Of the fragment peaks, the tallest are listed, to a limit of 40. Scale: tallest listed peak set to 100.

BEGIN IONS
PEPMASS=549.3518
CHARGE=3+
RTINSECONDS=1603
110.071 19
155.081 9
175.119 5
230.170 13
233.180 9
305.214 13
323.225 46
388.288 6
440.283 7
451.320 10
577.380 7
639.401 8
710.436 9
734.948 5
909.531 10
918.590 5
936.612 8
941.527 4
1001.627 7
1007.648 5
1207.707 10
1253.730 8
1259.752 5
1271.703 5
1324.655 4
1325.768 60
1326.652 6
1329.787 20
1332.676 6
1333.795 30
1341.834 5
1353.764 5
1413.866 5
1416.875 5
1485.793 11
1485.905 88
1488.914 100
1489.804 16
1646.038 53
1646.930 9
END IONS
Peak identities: 1646.038 is precursor, 305.214 is intact tag, 451.320 is y1, 909.531 is y6, 710.436 is y4, 936.612 is b3, 639.401 is y3, 1007.648 is b4
Interpretation: (+304.21)-K(+304.21)AQASTK(+304.21) (prob. 90%)
Mods: a TMTpro tag on the N-terminus, a TMTpro tag on K1 and a TMTpro tag on K7
Chemical formula: C54[13C]21H131N13[15N]6O20
Theoretical neutral mass: 1645.0344 Da
Intensity explained: 18%

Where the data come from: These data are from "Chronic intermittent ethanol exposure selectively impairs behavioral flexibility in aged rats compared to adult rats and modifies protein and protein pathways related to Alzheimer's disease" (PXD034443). The material is from Rattus norvegicus. The sample: material: hippocampus; time: aged (70 weeks old at start); tmt mix: ethanol gavage and water gavage rats; fraction: 5. The proteins had been digested by trypsin. Instrument: Q Exactive HF.